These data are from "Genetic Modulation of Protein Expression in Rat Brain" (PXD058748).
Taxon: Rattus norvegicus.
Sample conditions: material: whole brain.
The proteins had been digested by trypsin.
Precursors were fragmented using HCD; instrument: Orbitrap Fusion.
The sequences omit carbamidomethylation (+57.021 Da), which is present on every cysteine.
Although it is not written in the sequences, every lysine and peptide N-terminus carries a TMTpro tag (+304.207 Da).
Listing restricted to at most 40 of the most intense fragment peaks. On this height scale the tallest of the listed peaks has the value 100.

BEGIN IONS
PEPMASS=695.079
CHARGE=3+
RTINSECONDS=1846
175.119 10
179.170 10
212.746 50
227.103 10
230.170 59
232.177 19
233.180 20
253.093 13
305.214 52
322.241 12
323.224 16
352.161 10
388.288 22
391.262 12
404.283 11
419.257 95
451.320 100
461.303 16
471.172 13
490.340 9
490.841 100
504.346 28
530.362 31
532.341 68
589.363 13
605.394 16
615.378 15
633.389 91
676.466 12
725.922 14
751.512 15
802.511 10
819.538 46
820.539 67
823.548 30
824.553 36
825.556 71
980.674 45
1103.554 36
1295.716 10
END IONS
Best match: NLTPEEDPKK
P(correct): 0.99
PTMs: only the fixed ones; Chemical formula: C74[13C]21H158N16[15N]6O28; Monoisotopic mass: 2082.2143 Da; Share of listed intensity explained: 55%; Backbone bonds with an ion: 5 of 9; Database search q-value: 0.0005; Neutral mass: 2082.215 Da; Order not fixed by the main ion series: P4-D7, P8-K9
Peaks accounted for:
227.103	int PE
305.214	intact tag
391.262	a_1
419.257	b_1
451.320	y_1
471.172	int PEED
490.841	y_3++
504.346	a_2
530.362	int PK
532.341	b_2
605.394	a_3
615.378	b_3-H2O
633.389	b_3
725.922	y_7++
980.674	y_3
1103.554	b_7